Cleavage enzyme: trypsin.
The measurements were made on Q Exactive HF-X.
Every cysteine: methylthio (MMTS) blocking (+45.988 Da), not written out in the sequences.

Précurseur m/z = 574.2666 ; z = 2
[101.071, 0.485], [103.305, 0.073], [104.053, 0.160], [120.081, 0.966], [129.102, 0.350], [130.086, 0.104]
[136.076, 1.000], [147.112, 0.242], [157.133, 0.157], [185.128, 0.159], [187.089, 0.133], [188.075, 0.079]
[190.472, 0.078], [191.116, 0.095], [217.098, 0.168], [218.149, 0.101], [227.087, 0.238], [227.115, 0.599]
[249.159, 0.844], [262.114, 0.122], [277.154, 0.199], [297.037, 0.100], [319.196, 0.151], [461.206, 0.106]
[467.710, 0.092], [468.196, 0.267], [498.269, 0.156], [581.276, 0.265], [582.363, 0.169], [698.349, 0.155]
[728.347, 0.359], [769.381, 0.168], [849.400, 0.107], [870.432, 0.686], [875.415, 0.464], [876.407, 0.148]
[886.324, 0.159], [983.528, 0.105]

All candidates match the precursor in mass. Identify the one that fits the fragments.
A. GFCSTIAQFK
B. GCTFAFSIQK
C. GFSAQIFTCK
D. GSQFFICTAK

D

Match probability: 99%
Peak annotations:
m/z 120.081: F immonium
m/z 101.071: Q immonium
m/z 875.415: y7+
m/z 728.347: y6+
m/z 129.102: y1-H2O+
m/z 468.196: y4+
m/z 581.276: y5+
m/z 147.112: y1+
m/z 319.196: y3+
m/z 130.086: y1-NH3+
m/z 218.149: y2+